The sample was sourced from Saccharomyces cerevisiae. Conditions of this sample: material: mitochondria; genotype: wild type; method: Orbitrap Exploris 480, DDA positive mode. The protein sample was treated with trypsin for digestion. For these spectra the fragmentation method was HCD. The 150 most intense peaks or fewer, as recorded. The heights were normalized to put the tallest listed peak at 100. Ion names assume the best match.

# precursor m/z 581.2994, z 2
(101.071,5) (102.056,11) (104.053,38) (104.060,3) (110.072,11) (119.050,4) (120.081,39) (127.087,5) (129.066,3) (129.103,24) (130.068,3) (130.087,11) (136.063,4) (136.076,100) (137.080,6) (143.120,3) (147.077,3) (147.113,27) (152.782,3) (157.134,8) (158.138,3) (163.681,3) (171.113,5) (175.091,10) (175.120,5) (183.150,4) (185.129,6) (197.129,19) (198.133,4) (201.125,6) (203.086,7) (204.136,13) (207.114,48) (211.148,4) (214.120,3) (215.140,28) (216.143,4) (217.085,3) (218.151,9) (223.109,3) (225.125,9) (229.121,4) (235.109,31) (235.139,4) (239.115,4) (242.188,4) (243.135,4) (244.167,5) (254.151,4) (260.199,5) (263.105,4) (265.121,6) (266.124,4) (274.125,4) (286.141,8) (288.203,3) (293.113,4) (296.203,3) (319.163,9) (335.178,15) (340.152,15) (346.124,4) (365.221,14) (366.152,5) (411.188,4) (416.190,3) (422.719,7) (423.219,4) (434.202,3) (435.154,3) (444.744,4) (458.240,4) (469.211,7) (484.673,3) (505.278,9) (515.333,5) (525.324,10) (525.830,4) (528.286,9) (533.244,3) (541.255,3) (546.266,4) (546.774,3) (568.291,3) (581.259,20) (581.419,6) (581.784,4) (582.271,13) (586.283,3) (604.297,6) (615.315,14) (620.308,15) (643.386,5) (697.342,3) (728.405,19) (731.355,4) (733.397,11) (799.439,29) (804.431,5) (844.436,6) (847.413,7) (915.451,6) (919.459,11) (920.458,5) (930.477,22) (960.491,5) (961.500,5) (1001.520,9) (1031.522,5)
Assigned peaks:
- y(1) +K, 147.113
- y(2) +G, 204.136
- y(3) +M, 335.178
- y(5) +GL, 505.278
- y(6) +D, 620.308
- y(7) +L, 733.397
- y(8) +A, 804.431
- y(9) +D, 919.459
- b(2) +EI, 243.135
- y(1)-H2O, 129.103
- y(1)-NH3, 130.087
- b(2)-H2O, 225.125
- b(3)-H2O, 340.152
- b(4)-H2O, 411.188
- a(1), 102.056
- a(2), 215.140
- internal LDG, 286.141
- imm(M), 104.053
- a(2) isotope, 216.143
- y(9) isotope, 920.458
Peptide call: EIDALDGLMGK
Confidence: 99%
Formula: C49H84N12O18S
Mass error: +8.2 ppm
Matched intensity: 27%
Order taken from the database: E1-I2, G7-L8